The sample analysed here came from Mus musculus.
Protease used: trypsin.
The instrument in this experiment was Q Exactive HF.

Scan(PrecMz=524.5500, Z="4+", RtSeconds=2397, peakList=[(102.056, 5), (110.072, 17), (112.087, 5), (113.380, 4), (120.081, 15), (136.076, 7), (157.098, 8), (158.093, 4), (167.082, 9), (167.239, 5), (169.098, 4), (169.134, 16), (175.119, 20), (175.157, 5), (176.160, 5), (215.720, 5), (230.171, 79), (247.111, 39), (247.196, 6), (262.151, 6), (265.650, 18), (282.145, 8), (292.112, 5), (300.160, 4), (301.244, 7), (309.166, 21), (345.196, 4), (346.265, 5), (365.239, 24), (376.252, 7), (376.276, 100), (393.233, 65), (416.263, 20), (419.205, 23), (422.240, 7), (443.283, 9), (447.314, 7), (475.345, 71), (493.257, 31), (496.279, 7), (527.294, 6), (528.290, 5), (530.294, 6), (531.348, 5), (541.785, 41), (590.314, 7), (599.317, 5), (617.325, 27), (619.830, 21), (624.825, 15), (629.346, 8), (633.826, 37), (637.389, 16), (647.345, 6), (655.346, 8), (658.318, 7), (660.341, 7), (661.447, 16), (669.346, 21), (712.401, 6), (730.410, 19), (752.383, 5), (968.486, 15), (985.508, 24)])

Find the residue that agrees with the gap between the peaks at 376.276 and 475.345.
For a gap of 99.069, the match is valine (V), with residue mass 99.068.

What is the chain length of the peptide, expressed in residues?
Residues: 15.

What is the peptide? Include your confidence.
[TMT6plex]-C[Carbamidomethyl]REPVNPPSAPSVVK[TMT6plex]
Certainty: 99%

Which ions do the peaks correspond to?
y1 at 376.276; y2 at 475.345; y4 at 661.447; b6 at 985.508; b6²⁺ at 493.257; b7²⁺ at 541.785; b8²⁺ at 590.314; b9²⁺ at 633.826; b10²⁺ at 669.346; b2-H2O at 528.290; b3-NH3 at 658.318; b6-NH3 at 968.486; b9-H2O²⁺ at 624.825; b10-H2O²⁺ at 660.341; b12-H2O²⁺ at 752.383; a3 at 647.345; internal-PPS at 282.145; imm E at 102.056; imm R-NH3 at 112.087; whole tag at 230.171